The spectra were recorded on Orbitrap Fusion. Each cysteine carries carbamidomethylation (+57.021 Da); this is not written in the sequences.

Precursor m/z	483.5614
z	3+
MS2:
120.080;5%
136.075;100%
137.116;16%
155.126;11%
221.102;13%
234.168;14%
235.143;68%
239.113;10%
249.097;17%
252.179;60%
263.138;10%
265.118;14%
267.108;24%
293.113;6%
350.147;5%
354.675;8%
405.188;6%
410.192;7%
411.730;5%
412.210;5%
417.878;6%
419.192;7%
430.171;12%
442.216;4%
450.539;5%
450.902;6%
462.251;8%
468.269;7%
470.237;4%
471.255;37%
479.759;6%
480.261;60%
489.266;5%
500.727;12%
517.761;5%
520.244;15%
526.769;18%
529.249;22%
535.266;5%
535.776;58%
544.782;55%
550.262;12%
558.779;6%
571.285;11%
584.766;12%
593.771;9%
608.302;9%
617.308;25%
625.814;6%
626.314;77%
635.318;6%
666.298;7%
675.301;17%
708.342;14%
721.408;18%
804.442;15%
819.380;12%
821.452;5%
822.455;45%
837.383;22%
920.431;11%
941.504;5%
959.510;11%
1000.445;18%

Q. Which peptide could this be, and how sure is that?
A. VYEHTSR(+10.01)FS(+79.97)PK(+8.01)
Est. probability: 0.98

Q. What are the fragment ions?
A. imm F at 120.08, imm Y at 136.08, y1-H2O at 137.12, y1 at 155.13, int HT-H2O at 221.10, y2-H2O at 234.17, a2 at 235.14, int HT at 239.11, int EH-H2O at 249.10, y2 at 252.18, b2 at 263.14, int YE-CO at 265.12, int EH at 267.11, int YE at 293.11, y6++ at 410.19, y7-H3PO4++ at 411.73, int YEH at 430.17, b7++ at 442.22, y10+++ at 450.54, precursor-H3PO4+++ at 450.90, y4-H3PO4 at 468.27, y8-H3PO4++ at 480.26, y8-H2O++ at 520.24, y9-H3PO4++ at 544.78, b9-H3PO4++ at 550.26, y9-H2O++ at 584.77, y9++ at 593.77, y10-H3PO4++ at 626.31, y10-H2O++ at 666.30, y10++ at 675.30, y6-H3PO4 at 721.41, y6 at 819.38, y7-H3PO4 at 822.46, y7 at 920.43, y8-H3PO4 at 959.51